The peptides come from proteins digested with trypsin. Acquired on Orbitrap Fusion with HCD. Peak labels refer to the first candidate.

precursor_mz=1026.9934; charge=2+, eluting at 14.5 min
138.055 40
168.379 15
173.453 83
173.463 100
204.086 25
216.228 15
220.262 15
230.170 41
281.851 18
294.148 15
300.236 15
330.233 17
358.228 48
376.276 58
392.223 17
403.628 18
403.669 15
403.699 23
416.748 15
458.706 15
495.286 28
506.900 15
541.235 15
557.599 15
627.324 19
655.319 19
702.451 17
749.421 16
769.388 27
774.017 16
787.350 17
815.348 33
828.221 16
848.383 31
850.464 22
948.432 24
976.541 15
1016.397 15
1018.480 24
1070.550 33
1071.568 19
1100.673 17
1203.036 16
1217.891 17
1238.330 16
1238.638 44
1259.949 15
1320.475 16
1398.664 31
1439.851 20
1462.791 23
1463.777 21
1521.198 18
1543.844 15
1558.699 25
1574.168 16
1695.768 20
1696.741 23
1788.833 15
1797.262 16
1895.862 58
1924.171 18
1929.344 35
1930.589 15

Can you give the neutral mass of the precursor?
2051.972 Da, from (m/z − 1.00728) × 2.

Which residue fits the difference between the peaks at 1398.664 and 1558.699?
The residue mass of cysteine (C) with carbamidomethylation is 160.031, which matches the gap of 160.035.

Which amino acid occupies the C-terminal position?
Lysine, i.e. K.

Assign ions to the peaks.
376.276 -> y1; 749.421 -> y4; 850.464 -> y5; 1070.550 -> y7; 1238.638 -> y9; 1398.664 -> y10; 1558.699 -> y11; 1695.768 -> y12; 848.383 -> y12^2; 358.228 -> b1; 495.286 -> b2; 655.319 -> b3; 815.348 -> b4; 330.233 -> a1; 627.324 -> a3; 787.350 -> a4; 1018.480 -> precursor-NH3^2; 230.170 -> intact tag

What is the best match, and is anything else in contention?
[+229.1629]-QHC[+57.0215]C[+57.0215]PAGYTC[+57.0215]NVK[+229.1629]
Est. probability: 99%
Runners-up: none

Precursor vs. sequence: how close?
Since the calculated m/z is 1026.9945, the error works out to -1.1 ppm.

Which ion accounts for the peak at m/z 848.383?
What appears at m/z 848.383 is y12^2, namely the last 12 residues (HCCPAGYTCNVK), charge 2+.

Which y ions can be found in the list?
y1, y4, y5, y7, y9, y10, y11 and y12.

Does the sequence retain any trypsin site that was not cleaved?
No.